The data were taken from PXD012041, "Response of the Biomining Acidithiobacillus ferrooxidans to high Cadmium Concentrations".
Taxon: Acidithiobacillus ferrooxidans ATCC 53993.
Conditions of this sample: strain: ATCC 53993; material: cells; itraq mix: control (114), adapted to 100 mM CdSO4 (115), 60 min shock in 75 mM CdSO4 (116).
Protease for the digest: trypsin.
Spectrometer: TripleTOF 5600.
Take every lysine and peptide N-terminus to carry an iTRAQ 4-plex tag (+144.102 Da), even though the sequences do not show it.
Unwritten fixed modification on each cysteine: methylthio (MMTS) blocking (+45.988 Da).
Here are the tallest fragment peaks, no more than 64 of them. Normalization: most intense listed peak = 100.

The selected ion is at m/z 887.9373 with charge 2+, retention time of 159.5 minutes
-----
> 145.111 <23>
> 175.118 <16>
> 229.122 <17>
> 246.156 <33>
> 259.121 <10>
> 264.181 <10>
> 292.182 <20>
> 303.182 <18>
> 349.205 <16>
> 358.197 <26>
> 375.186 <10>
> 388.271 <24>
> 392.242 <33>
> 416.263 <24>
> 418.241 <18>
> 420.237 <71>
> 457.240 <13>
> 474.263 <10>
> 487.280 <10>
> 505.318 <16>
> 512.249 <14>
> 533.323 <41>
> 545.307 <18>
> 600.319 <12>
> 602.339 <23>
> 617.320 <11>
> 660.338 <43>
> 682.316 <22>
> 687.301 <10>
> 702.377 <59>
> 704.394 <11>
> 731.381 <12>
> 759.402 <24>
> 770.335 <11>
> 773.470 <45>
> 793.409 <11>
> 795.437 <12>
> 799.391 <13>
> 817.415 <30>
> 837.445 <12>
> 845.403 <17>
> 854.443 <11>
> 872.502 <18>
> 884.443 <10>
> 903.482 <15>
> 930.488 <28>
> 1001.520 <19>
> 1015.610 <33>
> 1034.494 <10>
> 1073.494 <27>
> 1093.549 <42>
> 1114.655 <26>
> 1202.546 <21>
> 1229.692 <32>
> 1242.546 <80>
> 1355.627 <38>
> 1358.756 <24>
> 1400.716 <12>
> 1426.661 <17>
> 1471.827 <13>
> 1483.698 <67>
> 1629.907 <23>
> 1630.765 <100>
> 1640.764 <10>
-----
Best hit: FGAICYLDEVVEAR
Estimated probability: 99%
Modified residues: only the fixed ones; Precursor mass error: +2.8 ppm; Backbone bonds with an ion: 12 of 13; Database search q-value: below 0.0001; Order not shown by the fragments: V11-E12
What each peak is: 1242.546 = y10 | 420.237 = b3 | 1483.698 = y13 | 702.377 = y6 | 1093.549 = y9 | 533.323 = b4 | 1355.627 = y11 | 246.156 = y2 | 392.242 = a3 | 817.415 = y7 | 930.488 = y8 | 1073.494 = b8 | 145.111 = cleaved tag | 682.316 = b5 | 1202.546 = b9 | 292.182 = b1 | 1426.661 = y12 | 175.118 = y1 | 349.205 = b2 | 457.240 = y4-17 | 799.391 = y7-18 | 474.263 = y4 | 264.181 = a1